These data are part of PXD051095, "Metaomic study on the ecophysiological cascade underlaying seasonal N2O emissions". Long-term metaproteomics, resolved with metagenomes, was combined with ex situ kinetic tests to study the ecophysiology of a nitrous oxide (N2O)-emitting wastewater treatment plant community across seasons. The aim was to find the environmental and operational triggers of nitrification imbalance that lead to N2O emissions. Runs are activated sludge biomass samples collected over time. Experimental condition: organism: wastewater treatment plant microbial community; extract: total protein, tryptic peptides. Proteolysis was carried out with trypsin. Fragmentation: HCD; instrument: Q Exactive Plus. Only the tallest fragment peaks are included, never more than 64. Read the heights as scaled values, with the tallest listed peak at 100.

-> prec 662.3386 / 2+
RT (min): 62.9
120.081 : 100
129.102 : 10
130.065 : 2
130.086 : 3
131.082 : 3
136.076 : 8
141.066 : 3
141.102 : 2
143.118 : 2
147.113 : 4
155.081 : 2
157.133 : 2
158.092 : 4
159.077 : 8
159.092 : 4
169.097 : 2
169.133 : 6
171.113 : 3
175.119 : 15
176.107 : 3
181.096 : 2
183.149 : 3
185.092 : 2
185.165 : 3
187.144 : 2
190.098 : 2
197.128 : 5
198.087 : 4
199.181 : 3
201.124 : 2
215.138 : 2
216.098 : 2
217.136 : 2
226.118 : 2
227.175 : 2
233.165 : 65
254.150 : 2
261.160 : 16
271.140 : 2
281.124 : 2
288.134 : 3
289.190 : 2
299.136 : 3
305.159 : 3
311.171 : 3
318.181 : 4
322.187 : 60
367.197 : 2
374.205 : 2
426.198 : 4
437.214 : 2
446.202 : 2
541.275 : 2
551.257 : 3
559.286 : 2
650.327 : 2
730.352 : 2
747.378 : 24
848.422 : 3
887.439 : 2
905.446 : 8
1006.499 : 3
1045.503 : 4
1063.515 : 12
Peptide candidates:
1. FLGTGTPVNDFR	99%
Mods: none; Molecular formula: C60H90N16O18; Theoretical neutral mass: 1322.6619 Da; Error: +0.6 ppm; Matched intensity: 81%; Cleavages seen: 10 of 11; Protein: SLH domain-containing protein (BN381_720001, R4Z7G1); Location: 76-87; Neutral mass: 1322.663 Da
Peak labels: 120.081 (F immonium) | 233.165 (a2) | 322.187 (y2) | 747.378 (y6) | 261.160 (b2) | 175.119 (y1) | 1063.515 (y10) | 905.446 (y8) | 159.077 (int. GT) | 169.133 (int. PV-CO) | 197.128 (int. PV) | 318.181 (b3) | 1045.503 (y10-H2O) | 426.198 (int. PVND) | 198.087 (int. GTG-H2O) | 158.092 (y1-NH3) | 131.082 (int. GT-CO) | 311.171 (int. PVN) | 551.257 (y4) | 305.159 (y2-NH3) | 848.422 (y7) | 171.113 (int. LG) | 141.066 (int. GT-H2O) | 1006.499 (y9) | 143.118 (int. LG-CO) | 559.286 (b6-H2O) | 730.352 (y6-NH3) | 216.098 (int. GTG) | 437.214 (y3) | 650.327 (y5) | 887.439 (y8-H2O)